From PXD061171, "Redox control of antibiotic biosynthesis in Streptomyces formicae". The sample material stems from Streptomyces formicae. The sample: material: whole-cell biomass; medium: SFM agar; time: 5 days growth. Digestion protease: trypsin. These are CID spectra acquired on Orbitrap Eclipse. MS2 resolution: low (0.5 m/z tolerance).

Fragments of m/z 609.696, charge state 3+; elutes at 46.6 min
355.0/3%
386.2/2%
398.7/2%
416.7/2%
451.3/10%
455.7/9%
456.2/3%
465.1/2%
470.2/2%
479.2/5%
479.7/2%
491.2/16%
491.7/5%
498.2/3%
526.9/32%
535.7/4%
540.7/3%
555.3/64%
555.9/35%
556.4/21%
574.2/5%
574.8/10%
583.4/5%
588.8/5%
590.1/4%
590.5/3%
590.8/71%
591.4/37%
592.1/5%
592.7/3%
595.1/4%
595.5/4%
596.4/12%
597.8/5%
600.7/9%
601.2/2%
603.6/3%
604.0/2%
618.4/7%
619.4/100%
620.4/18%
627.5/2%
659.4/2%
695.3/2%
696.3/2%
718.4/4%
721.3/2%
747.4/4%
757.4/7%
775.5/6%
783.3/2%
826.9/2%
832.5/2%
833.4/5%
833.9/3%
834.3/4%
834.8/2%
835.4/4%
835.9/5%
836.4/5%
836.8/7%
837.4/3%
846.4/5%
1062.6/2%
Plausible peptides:
- (tmtpro)-SVPAHNAAGVPAK(tmtpro) - confident, 99%
Mods: a TMTpro tag on the N-terminus and a TMTpro tag on K13
Chemical formula: C69[13C]14H137N19[15N]4O22
Intensity explained: 39%
Backbone bonds with an ion: 7 of 12
Source protein: Trehalose synthase (KY5_0700, A0A291Q2I5)
Measured neutral mass: 1826.066 Da
Fragment assignments: 398.7 [b5++] | 451.3 [y1+] | 455.7 [b6++] | 491.2 [b2+ or b7++] | 526.9 [b8++] | 555.3 [b9++] | 619.4 [y3+] | 659.4 [b4+] | 775.5 [y5+]